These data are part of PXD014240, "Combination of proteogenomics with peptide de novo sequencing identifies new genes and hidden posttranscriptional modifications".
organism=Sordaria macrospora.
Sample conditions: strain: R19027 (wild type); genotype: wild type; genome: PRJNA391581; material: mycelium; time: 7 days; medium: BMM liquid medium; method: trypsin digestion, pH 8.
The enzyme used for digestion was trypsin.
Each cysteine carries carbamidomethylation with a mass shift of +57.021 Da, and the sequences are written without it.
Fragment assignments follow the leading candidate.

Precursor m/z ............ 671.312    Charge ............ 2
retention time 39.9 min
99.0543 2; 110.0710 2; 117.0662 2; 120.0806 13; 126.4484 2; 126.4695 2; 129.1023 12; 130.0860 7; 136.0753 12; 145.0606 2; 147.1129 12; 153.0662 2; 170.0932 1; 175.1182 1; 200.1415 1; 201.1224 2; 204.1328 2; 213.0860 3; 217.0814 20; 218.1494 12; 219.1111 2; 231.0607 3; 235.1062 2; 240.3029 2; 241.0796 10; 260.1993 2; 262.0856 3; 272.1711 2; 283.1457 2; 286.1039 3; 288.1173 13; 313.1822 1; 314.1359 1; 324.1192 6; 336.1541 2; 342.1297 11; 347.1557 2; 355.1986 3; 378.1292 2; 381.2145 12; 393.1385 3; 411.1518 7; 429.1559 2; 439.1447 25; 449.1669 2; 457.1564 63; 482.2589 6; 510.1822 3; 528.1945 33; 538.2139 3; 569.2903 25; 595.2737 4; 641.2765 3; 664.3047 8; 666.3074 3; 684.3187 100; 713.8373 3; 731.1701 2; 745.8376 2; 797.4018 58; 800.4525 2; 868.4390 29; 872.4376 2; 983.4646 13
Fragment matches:
* 129.10 = y1-H2O
* 130.09 = y1-NH3
* 136.08 = Imm-Y
* 147.11 = y1
* 201.12 = y2-NH3
* 217.08 = internal TD
* 218.15 = y2
* 235.11 = internal YA
* 241.08 = b2-NH3
* 288.12 = internal TDA
* 336.15 = internal TYA
* 342.13 = b3-NH3
* 381.21 = y3
* 457.16 = b4-NH3
* 482.26 = y4
* 528.19 = b5-NH3
* 569.29 = y5
* 641.28 = b6-NH3
* 666.31 = y6-H2O
* 684.32 = y6
* 797.40 = y7
* 868.44 = y8
* 983.46 = y9
Matches:
1. QETDAIDSTYAK, 0.99
Modifications: none
Elemental formula: C56H88N14O24
Theoretical neutral mass: 1340.6096 Da
Share of listed intensity explained: 77%
Bonds covered: 9 of 11
Source protein: Vacuolar ATP synthase subunit E (SMACR_05215, A0A8S8ZQT9)
Protein positions: 52-63
Taxon: Sordaria macrospora
Precursor neutral mass: 1340.609 Da